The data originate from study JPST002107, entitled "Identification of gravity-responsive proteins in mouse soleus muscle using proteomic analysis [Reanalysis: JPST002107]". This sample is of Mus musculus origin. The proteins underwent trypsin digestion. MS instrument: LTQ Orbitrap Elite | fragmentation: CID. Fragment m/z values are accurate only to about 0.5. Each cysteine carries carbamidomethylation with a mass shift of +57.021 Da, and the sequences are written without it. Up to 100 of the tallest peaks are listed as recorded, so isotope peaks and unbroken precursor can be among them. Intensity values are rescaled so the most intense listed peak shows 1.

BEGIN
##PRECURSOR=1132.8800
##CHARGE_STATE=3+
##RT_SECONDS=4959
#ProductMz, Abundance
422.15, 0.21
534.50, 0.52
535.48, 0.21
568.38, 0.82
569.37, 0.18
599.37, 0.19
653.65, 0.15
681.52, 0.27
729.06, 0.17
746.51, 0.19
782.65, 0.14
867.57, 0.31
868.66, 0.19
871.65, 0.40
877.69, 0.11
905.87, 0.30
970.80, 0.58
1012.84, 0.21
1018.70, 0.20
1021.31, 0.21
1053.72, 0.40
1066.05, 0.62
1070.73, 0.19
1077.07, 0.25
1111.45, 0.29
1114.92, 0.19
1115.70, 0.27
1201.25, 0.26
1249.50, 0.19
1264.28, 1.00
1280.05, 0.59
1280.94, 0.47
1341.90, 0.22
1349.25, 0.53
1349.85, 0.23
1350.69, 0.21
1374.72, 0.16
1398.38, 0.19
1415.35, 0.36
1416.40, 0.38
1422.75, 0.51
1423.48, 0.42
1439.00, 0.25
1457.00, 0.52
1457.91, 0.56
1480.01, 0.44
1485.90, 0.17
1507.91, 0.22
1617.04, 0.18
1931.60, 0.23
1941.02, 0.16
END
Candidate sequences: {"SLHTLFGDKLCAIPNLRENYGELADCCTK picked at isotope +1": "moderate", "SLHTLFGDKLCAIPNLREN[Deamidated]YGELADCCTK": "very weak", "SLHTLFGDKLCAIPN[Deamidated]LRENYGELADCCTK": "very weak"}
Protein: Albumin (Alb, P07724)
Residues: 89-117
Species: Mus musculus
Neutral mass: 3395.618 Da (M+1 peak)
Annotation (first sequence): {"534.50": "b5-H2O", "535.48": "b5-H2O isotope", "568.38": "y4", "569.37": "y4 isotope", "681.52": "b6-H2O", "729.06": "b13++", "867.57": "y7", "868.66": "y7 isotope", "871.65": "b8", "970.80": "y16++", "1053.72": "y9", "1066.05": "y27+++", "1349.25": "y23++", "1422.75": "y24++", "1439.00": "b13-H2O", "1457.00": "b13", "1457.91": "b13 isotope", "1485.90": "b26-H2O++"}